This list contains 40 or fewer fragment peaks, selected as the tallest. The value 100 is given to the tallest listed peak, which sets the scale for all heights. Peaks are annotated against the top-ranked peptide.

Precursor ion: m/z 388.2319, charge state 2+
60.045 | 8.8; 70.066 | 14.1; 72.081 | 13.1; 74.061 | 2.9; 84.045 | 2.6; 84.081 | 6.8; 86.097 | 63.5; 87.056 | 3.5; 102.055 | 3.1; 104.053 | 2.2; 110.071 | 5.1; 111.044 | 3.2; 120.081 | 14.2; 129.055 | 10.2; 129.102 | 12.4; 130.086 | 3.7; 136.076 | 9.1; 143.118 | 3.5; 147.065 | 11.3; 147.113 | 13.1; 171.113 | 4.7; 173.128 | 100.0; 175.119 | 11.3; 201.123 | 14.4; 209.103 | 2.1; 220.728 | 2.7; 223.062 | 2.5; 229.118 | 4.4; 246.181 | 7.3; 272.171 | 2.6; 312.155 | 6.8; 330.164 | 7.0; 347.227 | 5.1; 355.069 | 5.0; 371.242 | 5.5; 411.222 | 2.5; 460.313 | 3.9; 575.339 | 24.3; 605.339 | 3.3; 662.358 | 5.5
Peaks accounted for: 147.11 [y1]; 246.18 [y2]; 347.23 [y3]; 460.31 [y4]; 575.34 [y5]; 201.12 [b2]; 129.10 [y1-H2O]; 130.09 [y1-NH3]; 411.22 [b4-H2O]; 60.05 [a1]; 173.13 [a2]; 229.12 [int(ID)]; 312.16 [int(DLT-H2O)]; 330.16 [int(DLT)]; 72.08 [imm V]; 74.06 [imm T]; 84.08 [imm K-NH3]; 86.10 [imm L/I]
Match: SIDLTVK (very high)
Elemental formula: C34H62N8O12
Monoisotopic mass: 774.4487 Da
Precursor mass error: +0.7 ppm
Precursor neutral mass: 774.449 Da

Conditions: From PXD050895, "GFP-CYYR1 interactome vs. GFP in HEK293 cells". Sample from Homo sapiens. Experimental condition: strain: HEK293; material: cell lysate; extract: GFP-Trap affinity pull-down. Protease for the digest: trypsin. Mass spectrometer: Q Exactive HF-X. Fragmentation method: HCD.